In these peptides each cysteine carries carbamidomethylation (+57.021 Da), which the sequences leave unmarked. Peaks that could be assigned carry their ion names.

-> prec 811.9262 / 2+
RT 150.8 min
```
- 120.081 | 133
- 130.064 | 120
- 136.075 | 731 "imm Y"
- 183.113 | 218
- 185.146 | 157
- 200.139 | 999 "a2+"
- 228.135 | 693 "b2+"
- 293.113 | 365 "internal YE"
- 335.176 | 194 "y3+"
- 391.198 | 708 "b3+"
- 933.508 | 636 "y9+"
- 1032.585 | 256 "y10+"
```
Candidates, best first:
1. NLYEAVGSLLDIMGK [90%]
Modified residues: none
Error: -0.4 ppm
Intensity explained: 88%
Bond coverage: 5 of 14
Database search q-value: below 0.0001
Observed mass: 1621.838 Da
Residues whose order the peaks leave open: N1-L2, E4-A5, G7-I12, M13-K15

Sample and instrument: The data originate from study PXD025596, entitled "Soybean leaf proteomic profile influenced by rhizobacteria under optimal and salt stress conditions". The sample was sourced from Glycine max. Sample conditions: material: leaf; setting: growth chamber, vermiculite; time: 28 days after planting. Protease used: trypsin. The data come from Q Exactive HF.